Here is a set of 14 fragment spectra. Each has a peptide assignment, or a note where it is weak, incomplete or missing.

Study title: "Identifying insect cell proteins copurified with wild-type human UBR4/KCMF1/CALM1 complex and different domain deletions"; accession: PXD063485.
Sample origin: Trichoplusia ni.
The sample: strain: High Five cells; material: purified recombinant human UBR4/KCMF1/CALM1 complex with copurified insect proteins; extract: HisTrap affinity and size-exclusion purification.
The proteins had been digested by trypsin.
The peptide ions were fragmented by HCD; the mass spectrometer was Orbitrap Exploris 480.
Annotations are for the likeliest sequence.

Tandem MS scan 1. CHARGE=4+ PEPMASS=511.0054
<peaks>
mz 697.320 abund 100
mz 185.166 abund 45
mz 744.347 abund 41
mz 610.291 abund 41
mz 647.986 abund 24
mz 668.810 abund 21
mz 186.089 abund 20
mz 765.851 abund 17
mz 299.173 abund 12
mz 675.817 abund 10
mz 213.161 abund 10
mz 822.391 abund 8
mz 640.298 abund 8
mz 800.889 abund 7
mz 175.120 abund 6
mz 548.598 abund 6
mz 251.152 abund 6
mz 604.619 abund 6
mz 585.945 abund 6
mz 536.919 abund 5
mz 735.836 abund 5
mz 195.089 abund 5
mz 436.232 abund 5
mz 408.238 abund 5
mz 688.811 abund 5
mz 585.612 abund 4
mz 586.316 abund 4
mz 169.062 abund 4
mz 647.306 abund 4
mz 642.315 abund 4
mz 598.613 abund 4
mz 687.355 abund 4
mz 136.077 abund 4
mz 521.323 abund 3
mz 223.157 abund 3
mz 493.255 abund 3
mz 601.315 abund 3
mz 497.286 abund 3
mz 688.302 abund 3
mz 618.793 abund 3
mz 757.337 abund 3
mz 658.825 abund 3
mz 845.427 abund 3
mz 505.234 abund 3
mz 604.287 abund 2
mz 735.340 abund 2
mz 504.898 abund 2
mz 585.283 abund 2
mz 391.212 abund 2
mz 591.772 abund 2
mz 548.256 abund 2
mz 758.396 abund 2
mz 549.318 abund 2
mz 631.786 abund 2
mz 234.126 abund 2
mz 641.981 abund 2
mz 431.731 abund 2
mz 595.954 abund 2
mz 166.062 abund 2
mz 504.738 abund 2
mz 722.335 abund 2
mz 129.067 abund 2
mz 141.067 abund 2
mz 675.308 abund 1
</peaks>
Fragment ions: none
Suggested sequence: not identified

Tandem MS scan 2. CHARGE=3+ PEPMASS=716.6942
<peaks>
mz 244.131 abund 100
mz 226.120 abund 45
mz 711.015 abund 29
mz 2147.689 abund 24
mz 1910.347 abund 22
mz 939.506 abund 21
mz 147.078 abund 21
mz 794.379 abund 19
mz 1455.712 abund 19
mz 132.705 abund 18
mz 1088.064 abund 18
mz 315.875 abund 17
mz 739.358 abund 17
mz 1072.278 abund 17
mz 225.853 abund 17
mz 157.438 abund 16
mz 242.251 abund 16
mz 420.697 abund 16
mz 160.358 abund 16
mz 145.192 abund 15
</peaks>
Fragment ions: none
Suggested sequence: no confident match

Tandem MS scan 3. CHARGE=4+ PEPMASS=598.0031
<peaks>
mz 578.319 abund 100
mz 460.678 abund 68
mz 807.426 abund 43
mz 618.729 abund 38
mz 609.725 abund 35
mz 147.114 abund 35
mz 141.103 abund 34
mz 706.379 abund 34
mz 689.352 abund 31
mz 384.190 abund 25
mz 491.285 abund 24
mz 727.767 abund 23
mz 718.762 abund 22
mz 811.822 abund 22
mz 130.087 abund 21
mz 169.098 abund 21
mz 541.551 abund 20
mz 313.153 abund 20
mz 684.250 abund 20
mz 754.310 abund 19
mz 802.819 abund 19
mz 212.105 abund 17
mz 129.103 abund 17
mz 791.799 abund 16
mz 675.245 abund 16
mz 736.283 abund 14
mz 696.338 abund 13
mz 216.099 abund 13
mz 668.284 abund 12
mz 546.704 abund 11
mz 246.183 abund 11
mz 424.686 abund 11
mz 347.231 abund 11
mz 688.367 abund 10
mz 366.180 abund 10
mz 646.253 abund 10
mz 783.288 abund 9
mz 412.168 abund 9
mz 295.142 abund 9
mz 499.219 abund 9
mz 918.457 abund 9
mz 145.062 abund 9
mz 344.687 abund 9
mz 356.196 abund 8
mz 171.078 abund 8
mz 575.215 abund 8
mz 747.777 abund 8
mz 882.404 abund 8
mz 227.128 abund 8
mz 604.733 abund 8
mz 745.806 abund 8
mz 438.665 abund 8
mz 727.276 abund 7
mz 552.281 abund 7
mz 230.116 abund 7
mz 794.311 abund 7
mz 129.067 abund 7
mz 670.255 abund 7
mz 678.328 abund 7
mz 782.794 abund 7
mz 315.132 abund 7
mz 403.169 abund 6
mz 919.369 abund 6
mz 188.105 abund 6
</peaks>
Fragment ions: none
Suggested sequence: no peptide assigned

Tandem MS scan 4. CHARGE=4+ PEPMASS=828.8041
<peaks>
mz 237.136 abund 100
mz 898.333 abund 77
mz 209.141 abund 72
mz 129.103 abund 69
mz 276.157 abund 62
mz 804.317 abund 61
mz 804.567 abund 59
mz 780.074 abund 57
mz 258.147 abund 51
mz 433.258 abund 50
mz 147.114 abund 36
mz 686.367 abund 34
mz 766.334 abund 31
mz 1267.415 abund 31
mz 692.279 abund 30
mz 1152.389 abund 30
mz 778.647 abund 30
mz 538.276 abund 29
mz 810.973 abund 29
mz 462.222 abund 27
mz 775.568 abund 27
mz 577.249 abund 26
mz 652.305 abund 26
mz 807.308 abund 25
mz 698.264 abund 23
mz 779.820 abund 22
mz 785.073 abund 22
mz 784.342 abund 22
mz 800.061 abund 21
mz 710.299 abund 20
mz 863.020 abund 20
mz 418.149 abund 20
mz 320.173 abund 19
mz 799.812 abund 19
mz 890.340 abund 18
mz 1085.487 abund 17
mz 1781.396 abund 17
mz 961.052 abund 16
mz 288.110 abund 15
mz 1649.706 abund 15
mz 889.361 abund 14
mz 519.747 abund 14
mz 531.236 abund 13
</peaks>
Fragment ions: none
Suggested sequence: unknown

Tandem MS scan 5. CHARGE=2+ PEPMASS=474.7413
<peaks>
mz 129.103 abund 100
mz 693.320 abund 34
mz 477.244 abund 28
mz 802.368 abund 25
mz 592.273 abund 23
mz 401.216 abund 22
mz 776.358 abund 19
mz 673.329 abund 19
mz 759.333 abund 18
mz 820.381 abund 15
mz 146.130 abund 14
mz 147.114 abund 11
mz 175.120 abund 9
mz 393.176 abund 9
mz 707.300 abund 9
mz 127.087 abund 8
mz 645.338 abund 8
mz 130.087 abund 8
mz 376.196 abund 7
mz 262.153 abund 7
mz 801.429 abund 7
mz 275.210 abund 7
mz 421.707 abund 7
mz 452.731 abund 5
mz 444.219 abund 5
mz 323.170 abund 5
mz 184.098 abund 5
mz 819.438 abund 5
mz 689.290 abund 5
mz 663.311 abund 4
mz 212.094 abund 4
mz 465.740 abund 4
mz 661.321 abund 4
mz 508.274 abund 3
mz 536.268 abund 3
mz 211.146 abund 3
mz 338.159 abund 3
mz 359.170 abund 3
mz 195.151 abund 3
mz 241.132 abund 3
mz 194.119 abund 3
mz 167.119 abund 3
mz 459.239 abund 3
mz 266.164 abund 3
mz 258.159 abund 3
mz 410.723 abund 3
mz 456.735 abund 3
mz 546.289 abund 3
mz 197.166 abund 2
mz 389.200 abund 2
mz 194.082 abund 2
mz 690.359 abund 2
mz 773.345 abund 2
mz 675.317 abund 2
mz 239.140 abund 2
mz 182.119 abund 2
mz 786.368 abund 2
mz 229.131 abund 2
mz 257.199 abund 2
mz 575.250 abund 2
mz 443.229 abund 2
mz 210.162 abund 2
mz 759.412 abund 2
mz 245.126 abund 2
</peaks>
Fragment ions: none
Suggested sequence: unassigned

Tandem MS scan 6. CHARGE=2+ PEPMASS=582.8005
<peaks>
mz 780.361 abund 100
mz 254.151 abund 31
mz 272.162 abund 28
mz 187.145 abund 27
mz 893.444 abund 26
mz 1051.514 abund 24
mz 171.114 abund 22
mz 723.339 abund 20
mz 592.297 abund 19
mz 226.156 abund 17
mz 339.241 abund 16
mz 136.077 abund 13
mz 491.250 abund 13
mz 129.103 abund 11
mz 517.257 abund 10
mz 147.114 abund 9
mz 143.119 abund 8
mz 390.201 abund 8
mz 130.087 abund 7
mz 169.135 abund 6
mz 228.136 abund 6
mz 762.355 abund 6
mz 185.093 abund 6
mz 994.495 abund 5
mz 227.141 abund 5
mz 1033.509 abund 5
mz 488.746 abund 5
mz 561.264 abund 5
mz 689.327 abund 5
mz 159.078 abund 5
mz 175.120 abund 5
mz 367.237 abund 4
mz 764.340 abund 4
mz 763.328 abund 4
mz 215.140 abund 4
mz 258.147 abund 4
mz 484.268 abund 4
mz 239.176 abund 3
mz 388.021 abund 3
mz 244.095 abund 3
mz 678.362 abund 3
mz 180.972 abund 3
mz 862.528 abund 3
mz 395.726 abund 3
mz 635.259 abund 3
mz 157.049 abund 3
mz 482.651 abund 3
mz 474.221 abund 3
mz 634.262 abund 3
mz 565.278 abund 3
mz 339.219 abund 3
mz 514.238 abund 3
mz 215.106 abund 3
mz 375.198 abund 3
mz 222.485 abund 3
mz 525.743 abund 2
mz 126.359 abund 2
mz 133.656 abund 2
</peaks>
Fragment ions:
mz,ion
175.120,y1 +R
780.361,y6
893.444,y7 +I
994.495,y8 +T
1051.514,y9 +G
171.114,b2 +IG
272.162,b3 +T
762.355,y6-H2O
763.328,y6-NH3
488.746,y8-H2O++
1033.509,y9-H2O
517.257,y9-H2O++
254.151,b3-H2O
367.237,b4-H2O
143.119,a2
159.078,internal-GT
187.145,internal-TI-CO
215.140,internal-TI
Suggested sequence: IGTIEELM[+15.9949]SR
Reliability: 0.85
Modified residues: oxidation on M8; Explained intensity: 57%; Bond coverage: 5 of 9; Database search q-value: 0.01

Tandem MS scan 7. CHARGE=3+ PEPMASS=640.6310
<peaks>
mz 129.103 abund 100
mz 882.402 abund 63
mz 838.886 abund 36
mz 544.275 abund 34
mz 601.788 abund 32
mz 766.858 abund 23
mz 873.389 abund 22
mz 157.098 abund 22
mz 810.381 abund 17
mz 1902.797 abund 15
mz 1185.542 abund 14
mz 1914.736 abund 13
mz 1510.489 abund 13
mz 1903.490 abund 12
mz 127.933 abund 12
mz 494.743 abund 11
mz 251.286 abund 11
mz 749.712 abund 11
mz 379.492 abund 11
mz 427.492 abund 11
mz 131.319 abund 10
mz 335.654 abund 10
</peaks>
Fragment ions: none
Suggested sequence: unknown

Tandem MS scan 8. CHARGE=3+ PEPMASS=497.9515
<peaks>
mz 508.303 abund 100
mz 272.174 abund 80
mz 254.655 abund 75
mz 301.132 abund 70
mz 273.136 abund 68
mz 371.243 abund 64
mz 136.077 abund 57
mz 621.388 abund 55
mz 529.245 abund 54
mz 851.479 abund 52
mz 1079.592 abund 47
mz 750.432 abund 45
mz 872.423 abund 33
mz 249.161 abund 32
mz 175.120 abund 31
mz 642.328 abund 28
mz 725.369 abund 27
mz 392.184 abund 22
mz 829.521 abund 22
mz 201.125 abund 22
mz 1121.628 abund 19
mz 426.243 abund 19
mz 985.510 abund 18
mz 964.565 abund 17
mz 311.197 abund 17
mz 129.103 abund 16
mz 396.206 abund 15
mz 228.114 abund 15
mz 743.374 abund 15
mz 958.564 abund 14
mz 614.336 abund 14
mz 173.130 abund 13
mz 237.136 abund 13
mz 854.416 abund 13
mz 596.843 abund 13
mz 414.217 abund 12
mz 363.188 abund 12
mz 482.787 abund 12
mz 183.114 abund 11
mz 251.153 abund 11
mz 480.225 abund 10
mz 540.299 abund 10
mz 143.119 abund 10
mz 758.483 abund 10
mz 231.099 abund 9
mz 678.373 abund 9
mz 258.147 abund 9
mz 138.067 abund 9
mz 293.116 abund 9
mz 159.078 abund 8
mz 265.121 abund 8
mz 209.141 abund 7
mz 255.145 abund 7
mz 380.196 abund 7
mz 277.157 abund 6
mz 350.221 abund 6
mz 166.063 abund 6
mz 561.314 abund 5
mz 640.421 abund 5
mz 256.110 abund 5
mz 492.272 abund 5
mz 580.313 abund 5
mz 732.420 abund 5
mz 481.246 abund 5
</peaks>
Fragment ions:
mz,ion
758.483,y7
829.521,y8 +A
958.564,y9 +E
1121.628,y10 +Y
561.314,y10++
201.125,b2 +LS
129.103,y1-H2O
183.114,b2-H2O
173.130,a2
136.077,imm. Y
Suggested sequence: LSAVYEAGLELAKK
Reliability: 0.75

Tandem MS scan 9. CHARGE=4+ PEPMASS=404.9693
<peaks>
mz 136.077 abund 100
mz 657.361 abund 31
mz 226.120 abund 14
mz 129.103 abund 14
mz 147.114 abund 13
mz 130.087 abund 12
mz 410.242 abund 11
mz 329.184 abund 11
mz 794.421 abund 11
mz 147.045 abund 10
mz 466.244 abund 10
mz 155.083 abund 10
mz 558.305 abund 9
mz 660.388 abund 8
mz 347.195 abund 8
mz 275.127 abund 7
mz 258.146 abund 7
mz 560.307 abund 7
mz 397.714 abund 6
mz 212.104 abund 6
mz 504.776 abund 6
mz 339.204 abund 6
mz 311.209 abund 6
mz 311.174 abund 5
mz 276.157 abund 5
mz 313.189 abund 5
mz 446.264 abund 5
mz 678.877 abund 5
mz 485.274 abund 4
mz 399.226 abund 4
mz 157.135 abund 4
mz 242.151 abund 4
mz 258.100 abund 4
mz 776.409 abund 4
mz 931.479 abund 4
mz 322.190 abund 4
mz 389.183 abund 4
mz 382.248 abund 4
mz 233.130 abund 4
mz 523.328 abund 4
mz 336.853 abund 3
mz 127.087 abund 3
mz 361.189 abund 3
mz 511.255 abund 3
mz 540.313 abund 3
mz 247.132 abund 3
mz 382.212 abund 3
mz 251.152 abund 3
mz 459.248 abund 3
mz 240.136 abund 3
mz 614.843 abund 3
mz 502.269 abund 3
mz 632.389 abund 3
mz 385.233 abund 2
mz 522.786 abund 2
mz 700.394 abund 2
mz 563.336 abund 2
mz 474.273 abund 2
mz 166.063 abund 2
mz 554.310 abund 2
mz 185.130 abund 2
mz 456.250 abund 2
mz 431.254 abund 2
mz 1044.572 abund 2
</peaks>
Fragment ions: none
Suggested sequence: not identified

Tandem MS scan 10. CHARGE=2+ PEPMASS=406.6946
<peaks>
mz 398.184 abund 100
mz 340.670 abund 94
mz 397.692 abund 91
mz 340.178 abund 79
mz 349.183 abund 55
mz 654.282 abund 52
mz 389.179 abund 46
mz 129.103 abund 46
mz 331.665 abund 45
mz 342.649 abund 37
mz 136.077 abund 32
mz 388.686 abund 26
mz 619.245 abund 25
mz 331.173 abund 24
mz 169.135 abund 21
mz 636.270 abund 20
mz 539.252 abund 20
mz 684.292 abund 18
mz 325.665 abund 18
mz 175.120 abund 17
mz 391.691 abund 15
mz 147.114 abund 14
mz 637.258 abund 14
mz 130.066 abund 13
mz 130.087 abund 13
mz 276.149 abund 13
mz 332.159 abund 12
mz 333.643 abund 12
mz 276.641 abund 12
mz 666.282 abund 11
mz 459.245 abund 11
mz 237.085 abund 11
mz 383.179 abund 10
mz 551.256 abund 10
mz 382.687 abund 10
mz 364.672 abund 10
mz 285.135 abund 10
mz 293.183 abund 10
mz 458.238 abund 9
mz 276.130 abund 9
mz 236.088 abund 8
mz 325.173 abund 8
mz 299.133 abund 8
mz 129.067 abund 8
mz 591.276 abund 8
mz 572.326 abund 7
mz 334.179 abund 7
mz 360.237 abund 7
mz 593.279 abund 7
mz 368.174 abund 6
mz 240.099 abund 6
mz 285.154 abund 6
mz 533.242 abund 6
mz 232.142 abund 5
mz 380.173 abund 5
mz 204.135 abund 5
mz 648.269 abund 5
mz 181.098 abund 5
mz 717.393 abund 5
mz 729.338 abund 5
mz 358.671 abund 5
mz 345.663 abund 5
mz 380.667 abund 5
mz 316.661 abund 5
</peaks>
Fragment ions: none
Suggested sequence: not identified

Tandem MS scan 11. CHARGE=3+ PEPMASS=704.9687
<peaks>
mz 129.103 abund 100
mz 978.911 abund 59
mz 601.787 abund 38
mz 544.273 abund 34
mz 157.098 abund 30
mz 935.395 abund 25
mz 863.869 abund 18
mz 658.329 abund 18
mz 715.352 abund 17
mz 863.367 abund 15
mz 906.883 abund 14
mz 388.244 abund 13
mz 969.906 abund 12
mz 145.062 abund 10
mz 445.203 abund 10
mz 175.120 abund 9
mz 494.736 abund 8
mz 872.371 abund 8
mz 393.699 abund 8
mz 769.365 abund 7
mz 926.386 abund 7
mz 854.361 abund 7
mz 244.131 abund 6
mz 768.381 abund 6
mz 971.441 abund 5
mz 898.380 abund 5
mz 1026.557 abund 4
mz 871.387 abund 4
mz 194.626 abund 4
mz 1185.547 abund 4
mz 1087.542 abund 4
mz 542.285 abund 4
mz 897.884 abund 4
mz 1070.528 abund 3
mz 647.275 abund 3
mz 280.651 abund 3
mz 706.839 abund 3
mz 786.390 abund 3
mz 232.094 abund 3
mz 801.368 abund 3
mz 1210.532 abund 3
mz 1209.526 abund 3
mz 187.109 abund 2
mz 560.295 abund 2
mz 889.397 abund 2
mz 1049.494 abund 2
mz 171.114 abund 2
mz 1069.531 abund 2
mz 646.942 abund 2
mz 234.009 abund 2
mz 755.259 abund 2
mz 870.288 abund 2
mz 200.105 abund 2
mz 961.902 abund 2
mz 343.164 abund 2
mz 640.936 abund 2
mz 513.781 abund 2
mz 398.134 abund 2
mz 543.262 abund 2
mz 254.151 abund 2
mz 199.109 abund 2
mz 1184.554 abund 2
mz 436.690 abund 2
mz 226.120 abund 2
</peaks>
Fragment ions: none
Suggested sequence: unidentified

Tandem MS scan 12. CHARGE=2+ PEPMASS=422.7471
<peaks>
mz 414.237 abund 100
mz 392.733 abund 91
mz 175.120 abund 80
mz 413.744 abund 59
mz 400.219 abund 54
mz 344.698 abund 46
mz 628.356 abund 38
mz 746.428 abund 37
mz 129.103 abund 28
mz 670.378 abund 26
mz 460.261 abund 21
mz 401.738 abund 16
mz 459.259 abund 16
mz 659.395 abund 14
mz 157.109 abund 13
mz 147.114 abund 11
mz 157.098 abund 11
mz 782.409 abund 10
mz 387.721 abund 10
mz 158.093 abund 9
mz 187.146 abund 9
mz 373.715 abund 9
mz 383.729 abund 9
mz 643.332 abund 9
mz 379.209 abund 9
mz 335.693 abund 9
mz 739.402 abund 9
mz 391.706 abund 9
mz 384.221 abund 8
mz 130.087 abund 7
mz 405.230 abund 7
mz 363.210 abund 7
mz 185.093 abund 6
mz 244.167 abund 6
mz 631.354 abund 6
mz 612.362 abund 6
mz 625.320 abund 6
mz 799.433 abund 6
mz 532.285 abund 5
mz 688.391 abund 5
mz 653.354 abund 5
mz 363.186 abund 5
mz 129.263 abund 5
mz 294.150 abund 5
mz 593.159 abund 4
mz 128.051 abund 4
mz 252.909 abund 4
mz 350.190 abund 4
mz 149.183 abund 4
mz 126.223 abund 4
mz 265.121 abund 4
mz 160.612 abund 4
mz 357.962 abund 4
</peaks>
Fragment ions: none
Suggested sequence: no peptide assigned

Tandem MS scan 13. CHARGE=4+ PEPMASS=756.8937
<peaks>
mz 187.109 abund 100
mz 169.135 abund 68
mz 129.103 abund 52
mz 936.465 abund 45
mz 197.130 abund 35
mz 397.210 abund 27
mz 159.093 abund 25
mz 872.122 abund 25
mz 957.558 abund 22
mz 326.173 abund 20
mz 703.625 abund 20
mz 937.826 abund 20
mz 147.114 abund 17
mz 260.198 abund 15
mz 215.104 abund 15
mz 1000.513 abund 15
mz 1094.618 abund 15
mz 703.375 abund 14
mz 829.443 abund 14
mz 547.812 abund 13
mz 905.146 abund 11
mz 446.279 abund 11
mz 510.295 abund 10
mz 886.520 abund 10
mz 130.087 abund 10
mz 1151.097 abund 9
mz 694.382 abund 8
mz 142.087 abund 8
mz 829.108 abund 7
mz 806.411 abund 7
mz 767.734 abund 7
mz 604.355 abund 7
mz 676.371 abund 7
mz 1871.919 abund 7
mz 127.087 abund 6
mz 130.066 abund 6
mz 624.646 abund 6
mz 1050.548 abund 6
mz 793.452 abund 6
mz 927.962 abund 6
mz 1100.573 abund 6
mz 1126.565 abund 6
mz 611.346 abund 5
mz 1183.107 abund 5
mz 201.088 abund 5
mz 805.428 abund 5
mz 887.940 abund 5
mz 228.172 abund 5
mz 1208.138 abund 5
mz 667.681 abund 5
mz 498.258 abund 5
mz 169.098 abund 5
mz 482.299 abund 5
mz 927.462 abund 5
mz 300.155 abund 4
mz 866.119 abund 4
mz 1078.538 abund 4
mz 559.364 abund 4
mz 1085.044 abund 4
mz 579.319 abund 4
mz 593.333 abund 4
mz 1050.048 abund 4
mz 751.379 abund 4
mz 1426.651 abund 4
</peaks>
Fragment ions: none
Suggested sequence: no peptide assigned

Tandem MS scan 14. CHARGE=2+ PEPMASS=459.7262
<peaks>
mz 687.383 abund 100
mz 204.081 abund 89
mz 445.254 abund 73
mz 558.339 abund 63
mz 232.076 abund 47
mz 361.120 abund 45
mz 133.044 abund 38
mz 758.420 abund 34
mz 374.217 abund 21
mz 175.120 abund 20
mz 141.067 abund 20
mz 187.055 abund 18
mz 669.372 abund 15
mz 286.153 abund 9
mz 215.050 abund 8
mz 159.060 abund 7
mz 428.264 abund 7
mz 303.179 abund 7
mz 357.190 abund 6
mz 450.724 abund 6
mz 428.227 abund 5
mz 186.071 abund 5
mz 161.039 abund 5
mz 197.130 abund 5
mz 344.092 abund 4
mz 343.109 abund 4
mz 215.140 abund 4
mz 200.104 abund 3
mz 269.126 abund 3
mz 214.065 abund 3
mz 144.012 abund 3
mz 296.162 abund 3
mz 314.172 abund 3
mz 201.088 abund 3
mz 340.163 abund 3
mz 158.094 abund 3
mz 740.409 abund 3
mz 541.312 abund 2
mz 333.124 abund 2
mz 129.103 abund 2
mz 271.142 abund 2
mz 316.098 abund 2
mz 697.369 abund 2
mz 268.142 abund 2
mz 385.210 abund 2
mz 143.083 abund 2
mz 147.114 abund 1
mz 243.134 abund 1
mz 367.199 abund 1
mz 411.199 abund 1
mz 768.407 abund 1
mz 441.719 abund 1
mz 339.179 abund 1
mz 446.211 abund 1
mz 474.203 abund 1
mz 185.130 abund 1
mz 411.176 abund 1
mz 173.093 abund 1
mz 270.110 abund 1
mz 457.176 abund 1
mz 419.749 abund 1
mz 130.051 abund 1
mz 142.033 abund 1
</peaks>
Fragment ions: none
Suggested sequence: none found